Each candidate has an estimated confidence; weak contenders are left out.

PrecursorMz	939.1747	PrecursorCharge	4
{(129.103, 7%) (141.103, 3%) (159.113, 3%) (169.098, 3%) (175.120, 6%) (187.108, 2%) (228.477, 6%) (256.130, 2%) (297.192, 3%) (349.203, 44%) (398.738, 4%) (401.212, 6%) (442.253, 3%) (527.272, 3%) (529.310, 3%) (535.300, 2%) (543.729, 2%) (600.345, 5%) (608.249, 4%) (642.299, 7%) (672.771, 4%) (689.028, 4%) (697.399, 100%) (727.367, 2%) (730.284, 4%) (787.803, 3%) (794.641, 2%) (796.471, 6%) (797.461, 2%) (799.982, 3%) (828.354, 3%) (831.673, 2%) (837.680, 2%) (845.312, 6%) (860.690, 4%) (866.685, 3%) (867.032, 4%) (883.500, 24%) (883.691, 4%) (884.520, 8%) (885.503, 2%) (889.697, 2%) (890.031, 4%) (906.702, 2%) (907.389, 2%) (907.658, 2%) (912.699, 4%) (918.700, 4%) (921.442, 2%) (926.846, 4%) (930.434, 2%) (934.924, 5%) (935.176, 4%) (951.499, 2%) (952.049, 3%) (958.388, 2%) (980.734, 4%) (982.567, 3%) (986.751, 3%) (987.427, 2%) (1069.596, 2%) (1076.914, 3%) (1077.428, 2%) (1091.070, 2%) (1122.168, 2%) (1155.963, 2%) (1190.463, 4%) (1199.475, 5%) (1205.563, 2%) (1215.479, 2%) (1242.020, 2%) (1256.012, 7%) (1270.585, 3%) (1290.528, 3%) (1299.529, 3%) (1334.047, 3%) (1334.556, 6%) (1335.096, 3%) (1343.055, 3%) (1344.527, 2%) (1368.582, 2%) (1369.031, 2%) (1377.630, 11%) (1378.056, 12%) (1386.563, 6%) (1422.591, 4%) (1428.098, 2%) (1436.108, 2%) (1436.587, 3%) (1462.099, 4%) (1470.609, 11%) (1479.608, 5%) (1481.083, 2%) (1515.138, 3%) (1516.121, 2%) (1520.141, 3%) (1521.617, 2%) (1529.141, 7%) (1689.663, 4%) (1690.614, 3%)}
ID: KFNHDGEEEEEDDDYGSRTGSISSSVSVPAKPER
Confidence: 0.99
Modified residues: none
Formula: C155H237N45O64
Theoretical neutral mass: 3752.6674 Da
Mass error: +0.6 ppm
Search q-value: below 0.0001
Protein: Zinc finger CCCH domain-containing protein 14 (ZC3H14, Q6PJT7)
Peak assignments: 141.103 = internal PA-28, 159.113 = internal SV-28, 169.098 = internal PA, 175.120 = y1, 187.108 = internal SV, 297.192 = internal PAK, 349.203 = y6^2, 398.738 = y7^2, 401.212 = y3, 442.253 = y8^2, 527.272 = b4, 529.310 = y4, 535.300 = y10^2, 543.729 = b9^2, 600.345 = y5, 608.249 = b10^2, 642.299 = b5, 672.771 = b11^2, 689.028 = y20^3, 697.399 = y6, 727.367 = y21^3, 730.284 = b12^2, 787.803 = b13^2, 796.471 = y7, 799.982 = b21^3, 828.354 = b7, 837.680 = b22^3, 845.312 = b14^2, 866.685 = b23^3, 883.500 = y8, 926.846 = b15^2, 934.924 = precursor-17^4, 935.176 = precursor-17^4 isotope, 951.499 = y19^2, 982.567 = y9, 986.751 = b27^3, 1069.596 = y10, 1076.914 = b18^2, 1122.168 = y31^3, 1155.963 = b20^2, 1190.463 = b21-18^2, 1199.475 = b21^2, 1205.563 = y23^2, 1215.479 = b10, 1256.012 = b22^2, 1290.528 = b23-18^2, 1299.529 = b23^2, 1334.047 = b24-18^2, 1334.556 = b24-18^2 isotope, 1343.055 = b24^2, 1344.527 = b11, 1378.056 = b25-17^2, 1386.563 = b25^2, 1436.108 = b26^2, 1470.609 = b27-18^2, 1479.608 = b27^2, 1520.141 = b28-18^2, 1529.141 = b28^2

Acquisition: Source species: Homo sapiens. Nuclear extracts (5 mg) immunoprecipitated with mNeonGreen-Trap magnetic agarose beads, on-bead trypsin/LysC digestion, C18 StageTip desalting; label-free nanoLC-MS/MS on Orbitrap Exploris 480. Recorded for this sample: strain: HEK-293T; material: nuclear extract; extract: mNeonGreen-Trap immunoprecipitation. Digestion: trypsin. MS instrument: Orbitrap Exploris 480 | fragmentation: HCD.